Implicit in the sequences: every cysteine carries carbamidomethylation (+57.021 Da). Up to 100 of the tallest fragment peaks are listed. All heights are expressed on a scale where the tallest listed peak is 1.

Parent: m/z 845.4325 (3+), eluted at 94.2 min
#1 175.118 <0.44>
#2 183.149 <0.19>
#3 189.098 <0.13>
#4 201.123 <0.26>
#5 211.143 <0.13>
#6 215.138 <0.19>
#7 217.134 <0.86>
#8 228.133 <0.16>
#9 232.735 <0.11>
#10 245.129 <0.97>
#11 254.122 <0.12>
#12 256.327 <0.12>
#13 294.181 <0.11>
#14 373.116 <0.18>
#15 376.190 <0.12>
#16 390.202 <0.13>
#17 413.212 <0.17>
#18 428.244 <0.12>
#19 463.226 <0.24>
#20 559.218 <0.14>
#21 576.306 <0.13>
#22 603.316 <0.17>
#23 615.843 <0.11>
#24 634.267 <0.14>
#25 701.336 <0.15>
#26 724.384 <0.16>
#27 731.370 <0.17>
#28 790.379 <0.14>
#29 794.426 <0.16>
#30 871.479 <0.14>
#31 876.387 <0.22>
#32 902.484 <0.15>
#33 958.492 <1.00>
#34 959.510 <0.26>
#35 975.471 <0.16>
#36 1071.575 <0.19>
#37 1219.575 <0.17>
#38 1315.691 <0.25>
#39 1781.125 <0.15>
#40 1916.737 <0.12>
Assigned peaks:
y6 603.316
y7 731.370
y10 958.492
y11 1071.575
y13 1315.691
b5 559.218
b8 876.387
b9 975.471
b11 1219.575
GAV internal 228.133
PCD internal 373.116
AVQN internal 413.212
Top hit: SPCDVGLFVPFPFIGAVQNAVGDK 0.90
PTMs: only the fixed ones; Elemental formula: C117H176N28O33S; Theoretical neutral mass: 2533.2675 Da; Precursor error: +3.2 ppm; Share of listed intensity explained: 33%; Backbone bonds with an ion: 8 of 23; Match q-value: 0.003; Organism: Phaeodactylum tricornutum; Observed mass: 2533.276 Da; Order not fixed by the main ion series: S1-V5, G6-F8, P10-F11, P12-F13, G15-V17, N19-K24

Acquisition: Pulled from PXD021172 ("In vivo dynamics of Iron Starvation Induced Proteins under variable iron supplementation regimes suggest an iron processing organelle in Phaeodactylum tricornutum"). The sample comes from Phaeodactylum tricornutum. Sample conditions: material: cells. Digestion: trypsin. Spectrometer: Q Exactive Plus.